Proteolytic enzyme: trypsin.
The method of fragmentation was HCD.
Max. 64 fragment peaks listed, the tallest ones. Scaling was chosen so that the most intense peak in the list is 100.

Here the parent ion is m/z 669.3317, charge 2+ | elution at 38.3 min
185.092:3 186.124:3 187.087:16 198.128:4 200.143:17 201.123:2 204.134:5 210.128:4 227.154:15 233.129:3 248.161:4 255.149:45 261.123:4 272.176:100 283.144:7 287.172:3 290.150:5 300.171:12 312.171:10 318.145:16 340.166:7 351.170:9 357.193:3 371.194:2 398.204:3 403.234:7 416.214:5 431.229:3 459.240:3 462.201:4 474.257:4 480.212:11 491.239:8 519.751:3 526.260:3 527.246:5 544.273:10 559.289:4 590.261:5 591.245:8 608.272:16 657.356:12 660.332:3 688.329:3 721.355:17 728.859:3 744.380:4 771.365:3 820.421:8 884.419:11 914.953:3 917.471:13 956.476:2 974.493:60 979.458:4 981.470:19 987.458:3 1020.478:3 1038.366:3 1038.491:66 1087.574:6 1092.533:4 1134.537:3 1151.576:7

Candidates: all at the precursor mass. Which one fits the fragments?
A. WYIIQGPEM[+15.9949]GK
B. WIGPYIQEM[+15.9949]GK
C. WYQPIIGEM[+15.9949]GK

(B)
Counting the matched b and y ions gives 5 for A, 14 for B and 5 for C.

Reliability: very high
Matched peaks: y2-H2O 186.12, y2 204.13, int PY-CO 233.13, int PY 261.12, a2 272.18, y3-CH4SO 287.17, b2 300.17, int GPY 318.15, y3 351.17, b3 357.19, int IQE 371.19, y4-CH4SO 416.21, int IGPY 431.23, y8-CH4SO(2+) 459.24, y4-H2O 462.20, y4 480.21, y8(2+) 491.24, y9(2+) 519.75, y5-CH4SO 544.27, y5-H2O 590.26, y5-NH3 591.25, y5 608.27, y6-CH4SO 657.36, prec-H2O(2+) 660.33, y6 721.36, y7-CH4SO 820.42, y7 884.42, y8-CH4SO 917.47, y9-CH4SO 974.49, y8 981.47, y9-H2O 1020.48, y9 1038.49, y10-CH4SO 1087.57, b9 1134.54, y10 1151.58